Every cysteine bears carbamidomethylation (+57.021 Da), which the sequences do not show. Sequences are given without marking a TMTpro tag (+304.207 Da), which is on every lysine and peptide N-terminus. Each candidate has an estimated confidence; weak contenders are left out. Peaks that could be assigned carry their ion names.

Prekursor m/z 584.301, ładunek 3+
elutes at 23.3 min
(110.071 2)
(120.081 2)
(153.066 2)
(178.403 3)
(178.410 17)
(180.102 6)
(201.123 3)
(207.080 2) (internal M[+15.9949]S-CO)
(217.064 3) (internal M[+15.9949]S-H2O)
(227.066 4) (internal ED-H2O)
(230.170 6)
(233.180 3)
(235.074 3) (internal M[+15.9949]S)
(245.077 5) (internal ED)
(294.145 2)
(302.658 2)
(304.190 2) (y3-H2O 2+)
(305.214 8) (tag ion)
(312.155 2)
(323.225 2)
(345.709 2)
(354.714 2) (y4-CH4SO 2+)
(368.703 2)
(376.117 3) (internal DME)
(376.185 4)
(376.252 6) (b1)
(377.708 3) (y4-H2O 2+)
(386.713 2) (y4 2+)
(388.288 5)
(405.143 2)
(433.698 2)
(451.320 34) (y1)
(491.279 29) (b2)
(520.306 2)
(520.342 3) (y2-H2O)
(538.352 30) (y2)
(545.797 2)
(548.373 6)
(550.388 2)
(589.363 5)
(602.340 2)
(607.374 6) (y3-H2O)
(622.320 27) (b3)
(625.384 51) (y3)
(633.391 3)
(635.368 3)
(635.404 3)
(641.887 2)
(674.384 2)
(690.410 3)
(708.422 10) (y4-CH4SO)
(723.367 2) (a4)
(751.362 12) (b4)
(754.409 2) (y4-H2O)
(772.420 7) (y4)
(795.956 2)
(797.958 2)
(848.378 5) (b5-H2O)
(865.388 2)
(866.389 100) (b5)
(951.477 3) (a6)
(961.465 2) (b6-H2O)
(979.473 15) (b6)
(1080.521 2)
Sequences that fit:
1) ADMEDLM[+15.9949]SSK [0.99]
Calculated mass: 1749.8774 Da | Explained intensity: 78% | From protein: Myosin-10 (MYH10, P35580) | Location: 1511-1520 | Taxon: Homo sapiens | Measured neutral mass: 1749.881 Da | Order not shown by the fragments: none

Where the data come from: Organism(s): Homo sapiens. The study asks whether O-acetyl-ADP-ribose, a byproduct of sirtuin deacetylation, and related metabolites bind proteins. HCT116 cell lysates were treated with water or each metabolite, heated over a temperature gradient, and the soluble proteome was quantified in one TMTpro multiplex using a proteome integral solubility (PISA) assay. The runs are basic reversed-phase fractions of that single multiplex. Digestion: trypsin. Fragmentation by HCD; spectra measured on Orbitrap Fusion Lumos.